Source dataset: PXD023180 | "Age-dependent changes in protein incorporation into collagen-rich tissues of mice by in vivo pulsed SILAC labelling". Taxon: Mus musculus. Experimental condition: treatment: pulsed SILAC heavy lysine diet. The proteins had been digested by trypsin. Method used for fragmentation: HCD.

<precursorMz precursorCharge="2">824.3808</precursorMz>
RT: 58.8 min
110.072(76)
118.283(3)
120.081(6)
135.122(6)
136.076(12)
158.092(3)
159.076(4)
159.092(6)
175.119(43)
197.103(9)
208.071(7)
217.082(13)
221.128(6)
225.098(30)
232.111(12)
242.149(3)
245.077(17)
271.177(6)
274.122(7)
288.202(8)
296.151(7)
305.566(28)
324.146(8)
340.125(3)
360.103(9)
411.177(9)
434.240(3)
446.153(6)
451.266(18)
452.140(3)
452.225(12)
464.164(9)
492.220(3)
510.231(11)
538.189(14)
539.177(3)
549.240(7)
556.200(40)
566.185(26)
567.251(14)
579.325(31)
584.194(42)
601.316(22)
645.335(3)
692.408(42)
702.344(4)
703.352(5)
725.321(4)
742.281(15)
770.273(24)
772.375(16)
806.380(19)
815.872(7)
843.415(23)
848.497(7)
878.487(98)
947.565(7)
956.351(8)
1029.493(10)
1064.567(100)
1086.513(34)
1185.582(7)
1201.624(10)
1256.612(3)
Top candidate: DEDSHWWIQYLR
ID confidence: 99%
Molecular formula: C76H102N20O22; Explained intensity: 73%; Bonds covered: 10 of 11; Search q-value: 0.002; Protein match: Fibromodulin (Fmod, P50608); Location: 21-32; Protein's organism: Mus musculus; Measured neutral mass: 1646.747 Da; Peptide ends: one end was not made by the enzyme
Fragment assignments:
175.119	y1
288.202	y2
451.266	y3
579.325	y4
692.408	y5
878.487	y6
1064.567	y7
1201.624	y8
601.316	y8 2+
702.344	y10 2+
245.077	b2
360.103	b3
584.194	b5
770.273	b6
956.351	b7
158.092	y1-NH3
271.177	y2-NH3
434.240	y3-NH3
566.185	b5-H2O
217.082	a2
556.200	a5
742.281	a6
815.872	prec-NH3 2+
197.103	internal-SH-CO
225.098	internal-SH
242.149	internal-IQ
296.151	internal-HW-CO
324.146	internal-HW
340.125	internal-DSH
411.177	internal-SHW
510.231	internal-HWW
110.072	Imm-H
136.076	Imm-Y
159.092	Imm-W